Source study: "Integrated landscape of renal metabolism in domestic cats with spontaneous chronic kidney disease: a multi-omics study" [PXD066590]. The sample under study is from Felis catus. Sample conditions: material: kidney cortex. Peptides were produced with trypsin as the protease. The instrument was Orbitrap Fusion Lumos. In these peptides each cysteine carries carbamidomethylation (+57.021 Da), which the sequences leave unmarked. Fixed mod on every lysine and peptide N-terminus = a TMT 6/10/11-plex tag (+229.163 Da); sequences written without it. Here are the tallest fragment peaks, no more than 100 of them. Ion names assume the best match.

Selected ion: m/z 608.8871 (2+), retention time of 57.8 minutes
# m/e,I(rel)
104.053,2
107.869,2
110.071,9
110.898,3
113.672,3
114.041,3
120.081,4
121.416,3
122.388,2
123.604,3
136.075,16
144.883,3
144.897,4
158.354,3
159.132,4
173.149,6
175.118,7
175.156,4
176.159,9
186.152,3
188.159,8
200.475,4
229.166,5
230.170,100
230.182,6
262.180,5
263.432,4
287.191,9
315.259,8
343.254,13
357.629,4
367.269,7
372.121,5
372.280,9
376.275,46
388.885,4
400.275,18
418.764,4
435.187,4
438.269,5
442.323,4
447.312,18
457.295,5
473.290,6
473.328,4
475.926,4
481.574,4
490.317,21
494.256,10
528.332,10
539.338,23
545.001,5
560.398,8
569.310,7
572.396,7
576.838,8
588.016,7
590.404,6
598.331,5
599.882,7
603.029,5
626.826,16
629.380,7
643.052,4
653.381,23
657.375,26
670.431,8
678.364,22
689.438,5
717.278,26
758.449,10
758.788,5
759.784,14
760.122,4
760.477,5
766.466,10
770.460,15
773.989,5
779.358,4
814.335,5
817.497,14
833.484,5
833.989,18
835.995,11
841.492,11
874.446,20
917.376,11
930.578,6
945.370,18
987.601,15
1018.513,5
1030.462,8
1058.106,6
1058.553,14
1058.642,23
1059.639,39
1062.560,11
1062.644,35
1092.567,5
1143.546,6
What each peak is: 376.275 y_1, 447.312 y_2, 560.398 y_3, 689.438 y_4, 760.477 y_5, 817.497 y_6, 930.578 y_7, 287.191 b_1, 400.275 b_2, 457.295 b_3, 528.332 b_4, 657.375 b_5, 770.460 b_6, 841.492 b_7, 372.280 a_2, 629.380 a_5, 599.882 parent-H2O²⁺, 230.170 cleaved tag
Interpretation: GLGAEIAK
Estimated probability: 99%
Modified residues: only the fixed ones
Formula: C49[13C]8H99N11[15N]2O15
Mass error: +0.3 ppm
Share of listed intensity explained: 31%
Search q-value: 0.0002
Precursor neutral mass: 1215.760 Da
Order not shown by the fragments: none